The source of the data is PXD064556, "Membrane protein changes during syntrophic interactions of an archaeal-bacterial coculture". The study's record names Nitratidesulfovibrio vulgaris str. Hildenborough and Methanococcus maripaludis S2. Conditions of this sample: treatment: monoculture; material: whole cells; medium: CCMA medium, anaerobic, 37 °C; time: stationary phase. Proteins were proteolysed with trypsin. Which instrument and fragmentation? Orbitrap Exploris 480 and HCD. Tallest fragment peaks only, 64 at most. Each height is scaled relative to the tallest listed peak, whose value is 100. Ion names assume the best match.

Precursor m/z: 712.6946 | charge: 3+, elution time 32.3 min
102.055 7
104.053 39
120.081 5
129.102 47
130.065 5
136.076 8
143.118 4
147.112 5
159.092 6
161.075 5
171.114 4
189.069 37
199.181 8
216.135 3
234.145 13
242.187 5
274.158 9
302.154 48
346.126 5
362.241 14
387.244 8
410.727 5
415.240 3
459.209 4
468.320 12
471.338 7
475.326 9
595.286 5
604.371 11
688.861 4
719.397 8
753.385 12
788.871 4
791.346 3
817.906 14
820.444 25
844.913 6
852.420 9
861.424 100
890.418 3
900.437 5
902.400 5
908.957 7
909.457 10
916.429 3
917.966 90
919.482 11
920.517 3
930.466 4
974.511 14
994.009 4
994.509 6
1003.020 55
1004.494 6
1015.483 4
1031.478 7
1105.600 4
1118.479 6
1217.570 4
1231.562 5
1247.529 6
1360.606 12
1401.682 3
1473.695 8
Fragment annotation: [(102.06, "immonium E"), (104.05, "immonium M"), (129.10, "y1-H2O"), (143.12, "internal GI-CO"), (147.11, "y1"), (159.09, "immonium W"), (161.08, "a2"), (171.11, "internal GI"), (189.07, "b2"), (216.14, "y2-H2O"), (234.15, "y2"), (242.19, "internal LK"), (274.16, "a3"), (302.15, "b3"), (346.13, "internal SEE"), (362.24, "y3"), (387.24, "a4"), (410.73, "y7++"), (415.24, "b4"), (459.21, "internal ISEE"), (475.33, "y4"), (604.37, "y5"), (688.86, "y11++"), (719.40, "y6"), (753.39, "y12++"), (817.91, "y13++"), (820.44, "y7"), (852.42, "y14-H2O++"), (861.42, "y14++"), (908.96, "y15-H2O++"), (909.46, "y15-NH3++"), (917.97, "y15++"), (974.51, "y16++"), (994.01, "y17-H2O++"), (994.51, "y17-NH3++"), (1003.02, "y17++"), (1031.48, "b9"), (1105.60, "y9"), (1217.57, "b10")]
Best match: MGIISEERDWVTDELKSK - 99%
PTMs: none; Chemical formula: C92H150N24O32S; Precursor error: +2.4 ppm; Intensity explained: 82%; Cleavages seen: 16 of 17; Protein: Tetrahydromethanopterin:alpha-L-glutamate ligase (mptN, Q6LZC7); Protein positions: 3-20; Measured neutral mass: 2135.062 Da; Order taken from the database: R8-D9